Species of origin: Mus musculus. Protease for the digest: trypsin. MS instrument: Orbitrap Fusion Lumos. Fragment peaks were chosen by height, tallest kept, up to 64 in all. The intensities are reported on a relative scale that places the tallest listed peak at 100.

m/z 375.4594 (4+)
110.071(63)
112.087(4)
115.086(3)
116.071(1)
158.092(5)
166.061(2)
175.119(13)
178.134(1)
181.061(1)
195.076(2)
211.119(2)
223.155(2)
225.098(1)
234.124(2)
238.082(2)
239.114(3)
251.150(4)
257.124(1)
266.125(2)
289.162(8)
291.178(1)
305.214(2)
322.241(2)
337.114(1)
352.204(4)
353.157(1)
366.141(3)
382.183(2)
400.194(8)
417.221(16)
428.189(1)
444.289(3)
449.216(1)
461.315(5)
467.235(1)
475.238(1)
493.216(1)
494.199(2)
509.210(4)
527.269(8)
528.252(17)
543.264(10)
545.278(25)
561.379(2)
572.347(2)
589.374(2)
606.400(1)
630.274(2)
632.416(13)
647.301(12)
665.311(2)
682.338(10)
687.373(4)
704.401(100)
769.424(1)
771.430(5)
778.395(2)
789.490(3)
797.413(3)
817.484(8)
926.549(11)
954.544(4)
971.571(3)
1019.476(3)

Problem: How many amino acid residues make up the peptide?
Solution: A total of 9 residues.

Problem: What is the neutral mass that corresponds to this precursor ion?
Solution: Neutral mass: 1497.808 Da; formula: (m/z − 1.00728) × 4.

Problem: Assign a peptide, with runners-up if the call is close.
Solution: (tmtpro)-RQDLHQQNR, very strong, 99%

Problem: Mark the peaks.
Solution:
- 704.401: b3
- 110.071: imm(H)
- 545.278: y4
- 528.252: y4-NH3
- 417.221: y3
- 175.119: y1
- 926.549: a5
- 682.338: y5
- 527.269: y4-H2O
- 400.194: y3-NH3
- 817.484: b4
- 289.162: y2
- 461.315: b1
- 158.092: y1-NH3
- 112.087: imm(R-NH3)
- 251.150: int LH
- 954.544: b5
- 687.373: b3-NH3
- 789.490: a4
- 305.214: cleaved tag
- 589.374: b2
- 223.155: int LH-CO
- 665.311: y5-NH3
- 266.125: int HQ
- 561.379: a2
- 778.395: y6-NH3
- 572.347: b2-NH3
- 257.124: int QQ